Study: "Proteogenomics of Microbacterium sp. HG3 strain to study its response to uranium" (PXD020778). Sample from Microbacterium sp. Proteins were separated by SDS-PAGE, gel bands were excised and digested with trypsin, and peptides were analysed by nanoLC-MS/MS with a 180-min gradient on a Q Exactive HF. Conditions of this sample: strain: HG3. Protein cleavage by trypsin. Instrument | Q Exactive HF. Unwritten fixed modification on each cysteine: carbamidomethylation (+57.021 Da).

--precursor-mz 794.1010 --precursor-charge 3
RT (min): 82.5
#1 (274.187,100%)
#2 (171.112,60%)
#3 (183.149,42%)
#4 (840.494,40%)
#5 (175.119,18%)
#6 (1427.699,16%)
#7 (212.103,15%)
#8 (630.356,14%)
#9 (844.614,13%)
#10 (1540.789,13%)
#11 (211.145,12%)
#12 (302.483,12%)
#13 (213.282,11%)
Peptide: VAGTELGGVRIDSGDLPIVAADVR (highly likely, 90%)
Formula: C102H174N30O35 | Theoretical neutral mass: 2379.2758 Da | Share of listed intensity explained: 86% | Observed mass: 2379.281 Da
Annotated peaks: y1 175.119, y2 274.187, y6 630.356, y8 840.494, b2 171.112, b15 1427.699, b16 1540.789, LP-CO internal 183.149, LP internal 211.145